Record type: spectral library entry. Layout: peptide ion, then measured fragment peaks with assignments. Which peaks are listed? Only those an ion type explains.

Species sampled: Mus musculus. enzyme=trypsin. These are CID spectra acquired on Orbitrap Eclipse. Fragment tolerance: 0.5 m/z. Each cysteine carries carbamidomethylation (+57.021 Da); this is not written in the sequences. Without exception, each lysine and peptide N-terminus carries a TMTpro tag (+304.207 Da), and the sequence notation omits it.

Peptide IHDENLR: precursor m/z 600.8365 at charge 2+
390.5 | 10 [a1]
402.3 | 23 [y3]
418.4 | 24 [b1]
513.9 | 18 [b6++]
531.5 | 100 [y4]
592.1 | 62 [precursor-H2O++]
646.4 | 7 [y5]
670.4 | 88 [b3]
783.4 | 30 [y6]
799.5 | 17 [b4]
896.5 | 10 [b5-NH3]
913.6 | 11 [b5]
1026.5 | 14 [b6]
Est. probability: 99%

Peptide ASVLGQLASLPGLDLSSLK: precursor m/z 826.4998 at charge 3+
451.4 | 78 [y1]
452.3 | 8 [y1 iso1]
557.4 | 17 [b9-H2O++]
564.4 | 29 [y2]
614.1 | 50 [b10-H2O++]
617.5 | 28 [y9++]
622.9 | 7 [b10++]
651.5 | 23 [y3]
652.6 | 11 [y3 iso1]
675.5 | 13 [b4]
738.5 | 15 [y4]
805.0 | 8 [b14-H2O++]
860.7 | 15 [b6]
870.6 | 17 [b15++]
902.1 | 7 [y15++]
966.7 | 12 [y6]
1005.3 | 100 [b18-H2O++]
1044.7 | 17 [b8]
1113.7 | 7 [b9-H2O]
1131.8 | 17 [b9]
1226.8 | 29 [b10-H2O]
1233.7 | 61 [y9]
1234.6 | 14 [y9 iso1]
1244.8 | 79 [b10]
1245.8 | 10 [b10 iso1]
Est. probability: 99%

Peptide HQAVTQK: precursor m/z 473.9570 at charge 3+
285.7 | 30 [b2++]
321.3 | 100 [b3++]
340.8 | 17 [y3++]
370.8 | 91 [b4++]
390.4 | 5 [y4++]
412.4 | 51 [b5-H2O++]
421.5 | 39 [b5++]
451.5 | 49 [y1]
468.0 | 27 [precursor-H2O+++]
570.4 | 6 [b2]
579.4 | 36 [y2]
580.5 | 4 [y2 iso1]
641.4 | 14 [b3]
663.4 | 3 [y3-NH3]
680.4 | 67 [y3]
681.4 | 15 [y3 iso1]
740.4 | 9 [b4]
741.3 | 4 [b4 iso1]
779.5 | 13 [y4]
780.5 | 3 [y4 iso1]
841.6 | 3 [b5]
850.6 | 2 [y5]
Est. probability: 99%

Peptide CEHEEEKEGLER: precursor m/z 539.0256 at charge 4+
175.1 | 5 [y1]
366.3 | 46 [b3++]
417.1 | 6 [y3]
431.0 | 40 [b4++]
465.3 | 8 [b1]
474.4 | 13 [y4]
475.3 | 5 [y4 iso1]
495.6 | 25 [b5++]
518.1 | 51 [y6++]
520.9 | 27 [y10+++]
559.7 | 7 [b6++]
560.9 | 25 [b8+++]
580.0 | 16 [b9+++]
583.1 | 22 [y7++]
603.3 | 6 [y5]
617.6 | 13 [b10+++]
647.7 | 73 [y8++]
660.5 | 75 [b11+++]
712.2 | 100 [y9++]
731.5 | 9 [b3]
Est. probability: 99%